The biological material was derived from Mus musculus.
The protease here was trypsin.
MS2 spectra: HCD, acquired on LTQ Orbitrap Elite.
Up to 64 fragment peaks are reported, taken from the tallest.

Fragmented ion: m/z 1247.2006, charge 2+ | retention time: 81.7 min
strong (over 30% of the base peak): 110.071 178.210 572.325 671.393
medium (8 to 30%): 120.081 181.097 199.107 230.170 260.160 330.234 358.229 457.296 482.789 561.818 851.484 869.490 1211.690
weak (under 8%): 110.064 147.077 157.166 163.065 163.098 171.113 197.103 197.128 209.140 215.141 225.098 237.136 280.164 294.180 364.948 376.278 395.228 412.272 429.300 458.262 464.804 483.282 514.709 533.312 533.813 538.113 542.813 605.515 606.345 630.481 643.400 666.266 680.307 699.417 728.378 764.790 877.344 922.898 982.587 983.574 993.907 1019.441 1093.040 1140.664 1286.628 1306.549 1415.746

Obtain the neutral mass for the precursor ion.
2492.387 Da. Working: subtract the proton mass 1.00728 from the m/z, then multiply by 2.

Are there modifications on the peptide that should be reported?
Yes. Reportable: a TMT 6/10/11-plex tag on the N-terminus.

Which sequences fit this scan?
(+229.16)-QVDVPTLTGAFGILASHVPTLQ - 99%

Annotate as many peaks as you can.
110.071: immonium H
120.081: immonium F
147.077: y1
171.113: int. GI
181.097: int. PT-H2O
197.103: int. SH-CO
197.128: int. VP
199.107: int. PT
209.140: int. HV-CO
215.141: int. TL
225.098: int. SH
230.170: intact tag
237.136: int. HV
260.160: y2
330.234: a1
358.229: b1
429.300: a2
457.296: b2
458.262: y4
572.325: b3
643.400: a4
671.393: b4
851.484: b6-H2O
869.490: b6
982.587: b7
1140.664: b9
1211.690: b10
1415.746: b12